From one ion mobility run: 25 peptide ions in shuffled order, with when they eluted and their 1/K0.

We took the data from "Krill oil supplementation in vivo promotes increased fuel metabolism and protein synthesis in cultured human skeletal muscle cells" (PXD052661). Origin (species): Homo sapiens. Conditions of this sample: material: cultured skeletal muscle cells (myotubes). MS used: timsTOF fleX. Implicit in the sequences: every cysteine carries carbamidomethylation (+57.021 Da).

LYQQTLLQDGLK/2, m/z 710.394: 28.6 min, 1/K0 0.937
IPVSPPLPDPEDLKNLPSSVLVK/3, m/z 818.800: 49.3 min, 1/K0 0.898
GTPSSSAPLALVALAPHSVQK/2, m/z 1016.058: 34.9 min, 1/K0 1.213
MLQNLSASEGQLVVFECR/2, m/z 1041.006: 39.4 min, 1/K0 1.083
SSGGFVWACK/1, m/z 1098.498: 22.0 min, 1/K0 1.276
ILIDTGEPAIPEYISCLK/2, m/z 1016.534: 47.4 min, 1/K0 1.107
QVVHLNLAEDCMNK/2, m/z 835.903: 21.8 min, 1/K0 1.017
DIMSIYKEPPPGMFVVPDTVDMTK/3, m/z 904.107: 50.9 min, 1/K0 0.903
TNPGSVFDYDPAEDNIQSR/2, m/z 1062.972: 30.9 min, 1/K0 1.062
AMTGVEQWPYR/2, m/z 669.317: 25.4 min, 1/K0 0.858
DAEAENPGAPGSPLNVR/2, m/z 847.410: 22.0 min, 1/K0 0.954
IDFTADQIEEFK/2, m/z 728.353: 35.0 min, 1/K0 0.924
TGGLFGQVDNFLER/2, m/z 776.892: 45.2 min, 1/K0 0.956
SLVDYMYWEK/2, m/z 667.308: 37.9 min, 1/K0 0.879
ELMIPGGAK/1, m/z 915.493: 20.6 min, 1/K0 1.253
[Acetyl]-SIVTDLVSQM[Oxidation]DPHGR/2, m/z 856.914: 21.9 min, 1/K0 0.982
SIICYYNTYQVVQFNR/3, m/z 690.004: 38.3 min, 1/K0 0.864
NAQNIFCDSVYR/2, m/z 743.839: 25.9 min, 1/K0 0.928
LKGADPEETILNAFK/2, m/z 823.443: 36.6 min, 1/K0 0.964
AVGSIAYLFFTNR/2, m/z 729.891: 47.6 min, 1/K0 0.913
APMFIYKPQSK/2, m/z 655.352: 18.8 min, 1/K0 0.899
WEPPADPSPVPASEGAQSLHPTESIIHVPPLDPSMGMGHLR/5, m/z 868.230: 43.5 min, 1/K0 0.990
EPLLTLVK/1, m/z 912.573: 30.2 min, 1/K0 1.269
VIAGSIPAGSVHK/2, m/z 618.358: 13.9 min, 1/K0 0.891
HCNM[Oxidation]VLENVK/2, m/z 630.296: 9.2 min, 1/K0 0.875